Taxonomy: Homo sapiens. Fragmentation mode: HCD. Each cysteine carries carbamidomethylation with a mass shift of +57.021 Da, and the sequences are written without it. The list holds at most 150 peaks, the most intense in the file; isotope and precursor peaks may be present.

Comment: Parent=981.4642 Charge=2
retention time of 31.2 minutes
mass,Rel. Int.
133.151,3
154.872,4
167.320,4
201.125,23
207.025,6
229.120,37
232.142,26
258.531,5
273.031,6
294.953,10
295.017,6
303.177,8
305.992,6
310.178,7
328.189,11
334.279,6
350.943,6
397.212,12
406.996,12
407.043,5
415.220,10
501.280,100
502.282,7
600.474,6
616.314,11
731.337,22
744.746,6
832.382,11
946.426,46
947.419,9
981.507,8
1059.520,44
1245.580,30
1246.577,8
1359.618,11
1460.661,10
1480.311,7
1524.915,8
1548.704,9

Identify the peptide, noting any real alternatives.
Q[Deamidated]VVSSTNGELNTDDPTAGR 99%

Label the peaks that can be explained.
232.142,y2
303.177,y3
501.280,y5
616.314,y6
731.337,y7
832.382,y8
946.426,y9
1059.520,y10
1245.580,y12
1359.618,y13
1460.661,y14
229.120,b2
328.189,b3
415.220,b4
310.178,b3-H2O
397.212,b4-H2O
201.125,a2
502.282,y5 iso1
1246.577,y12 iso1

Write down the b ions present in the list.
b2, b3 and b4.